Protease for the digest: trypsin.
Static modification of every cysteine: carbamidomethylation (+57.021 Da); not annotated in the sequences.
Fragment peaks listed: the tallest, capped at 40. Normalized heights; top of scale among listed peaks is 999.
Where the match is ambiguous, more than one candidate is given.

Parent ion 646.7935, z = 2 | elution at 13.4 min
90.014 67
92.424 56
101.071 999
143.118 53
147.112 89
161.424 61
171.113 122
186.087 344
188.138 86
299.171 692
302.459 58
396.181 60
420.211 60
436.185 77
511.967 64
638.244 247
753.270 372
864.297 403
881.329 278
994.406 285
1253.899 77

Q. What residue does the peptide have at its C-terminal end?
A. Lysine, written K.

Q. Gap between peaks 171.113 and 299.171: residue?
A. The peaks are 128.058 apart, matching glutamine (Q) with residue mass 128.059.

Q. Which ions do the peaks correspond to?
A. 147.112 is y1; 436.185 is y3; 638.244 is y5; 753.270 is y6; 881.329 is y7; 994.406 is y8; 171.113 is b2; 299.171 is b3; 864.297 is y7-NH3; 143.118 is a2; 186.087 is int(GQ); 101.071 is imm(Q)

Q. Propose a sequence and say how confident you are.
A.
1. LGQIQDSDCEK (prob. 0.99)

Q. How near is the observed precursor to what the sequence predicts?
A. The deviation from the calculated m/z of 646.7930 is +0.8 ppm.

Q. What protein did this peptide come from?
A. Adenylosuccinate lyase (purB, P56468, Helicobacter pylori), residues 37 to 47.

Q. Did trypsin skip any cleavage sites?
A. No missed cleavages.